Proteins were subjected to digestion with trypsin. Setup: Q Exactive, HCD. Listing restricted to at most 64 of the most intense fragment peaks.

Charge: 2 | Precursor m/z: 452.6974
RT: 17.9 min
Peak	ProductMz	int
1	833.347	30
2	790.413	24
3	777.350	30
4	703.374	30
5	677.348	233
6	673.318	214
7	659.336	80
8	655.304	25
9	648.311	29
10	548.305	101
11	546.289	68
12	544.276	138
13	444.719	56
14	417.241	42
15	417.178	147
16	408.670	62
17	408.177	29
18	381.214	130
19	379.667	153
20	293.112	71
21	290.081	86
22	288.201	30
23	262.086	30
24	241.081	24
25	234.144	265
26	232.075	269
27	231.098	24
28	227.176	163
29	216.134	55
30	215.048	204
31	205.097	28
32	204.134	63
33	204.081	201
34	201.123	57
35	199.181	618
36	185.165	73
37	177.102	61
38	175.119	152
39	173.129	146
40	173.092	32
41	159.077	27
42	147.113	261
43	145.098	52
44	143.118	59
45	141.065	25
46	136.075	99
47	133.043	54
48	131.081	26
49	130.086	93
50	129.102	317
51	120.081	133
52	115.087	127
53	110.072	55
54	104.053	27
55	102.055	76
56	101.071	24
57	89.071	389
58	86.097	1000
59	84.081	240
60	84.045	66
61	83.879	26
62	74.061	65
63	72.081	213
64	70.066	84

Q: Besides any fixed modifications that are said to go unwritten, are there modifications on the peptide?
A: Yes, carbamidomethylation on C2.

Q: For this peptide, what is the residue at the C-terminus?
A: Lysine, symbol K.

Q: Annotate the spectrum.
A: Imm-E-H2O 84.05, Imm-K-NH3 84.08, Imm-E 102.06, Imm-F 120.08, y1-H2O 129.10, y1-NH3 130.09, Imm-C(cam) 133.04, Imm-Y 136.08, y1 147.11, a2 204.08, y2-H2O 216.13, b2 232.08, y2 234.14, y3 381.21, y6-H2O++ 408.18, y6++ 417.18, y4 544.28, y5-H2O 655.30, y5 673.32, y6 833.35

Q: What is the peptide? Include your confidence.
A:
* AC[+57.0215]EYFSK	99%